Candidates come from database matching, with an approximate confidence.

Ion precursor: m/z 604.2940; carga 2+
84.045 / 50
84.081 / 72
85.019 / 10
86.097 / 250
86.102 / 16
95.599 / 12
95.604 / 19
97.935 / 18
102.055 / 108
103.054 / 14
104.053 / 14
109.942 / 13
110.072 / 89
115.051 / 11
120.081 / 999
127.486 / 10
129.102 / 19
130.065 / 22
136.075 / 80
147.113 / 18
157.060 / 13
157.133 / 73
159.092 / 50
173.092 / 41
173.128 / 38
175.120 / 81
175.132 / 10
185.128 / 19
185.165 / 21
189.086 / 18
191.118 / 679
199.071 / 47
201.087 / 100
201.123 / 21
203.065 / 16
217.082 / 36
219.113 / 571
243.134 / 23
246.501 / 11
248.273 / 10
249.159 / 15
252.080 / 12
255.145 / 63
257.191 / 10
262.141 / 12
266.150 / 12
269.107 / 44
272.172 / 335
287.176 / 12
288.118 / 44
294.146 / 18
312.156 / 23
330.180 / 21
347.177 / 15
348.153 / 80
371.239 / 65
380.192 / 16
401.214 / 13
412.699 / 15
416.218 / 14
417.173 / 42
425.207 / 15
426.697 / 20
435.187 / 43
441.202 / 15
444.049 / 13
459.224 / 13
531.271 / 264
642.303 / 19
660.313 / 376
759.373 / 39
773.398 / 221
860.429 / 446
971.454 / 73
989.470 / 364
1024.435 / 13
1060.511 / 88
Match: FAESLEC[Carbamidomethyl]VPR
Match probability: 0.99
Monoisotopic mass: 1206.5703 Da | Cleavages seen: 9 of 9 | Measured neutral mass: 1206.573 Da | Order not fixed by the main ion series: none
What each peak is: y1 (175.120), y2 (272.172), y3 (371.239), y4 (531.271), y5 (660.313), y6 (773.398), y7 (860.429), y8 (989.470), y9 (1060.511), b2 (219.113), b3 (348.153), b4 (435.187), y2-NH3 (255.145), y5-H2O (642.303), y8-H2O (971.454), b4-H2O (417.173), a2 (191.118), int. AE-CO (173.092), int. SL-CO (173.128), int. ES-CO (189.086), int. ES-H2O (199.071), int. AE (201.087), int. SL (201.123), int. ES (217.082), int. LE (243.134), int. AES (288.118), imm E-H2O (84.045), imm L/I (86.097), imm E (102.055), imm F (120.081)

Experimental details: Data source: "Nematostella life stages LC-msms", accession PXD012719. The sample was taken from Nematostella vectensis. Protease used: trypsin. Recorded with HCD fragmentation (instrument: Q Exactive).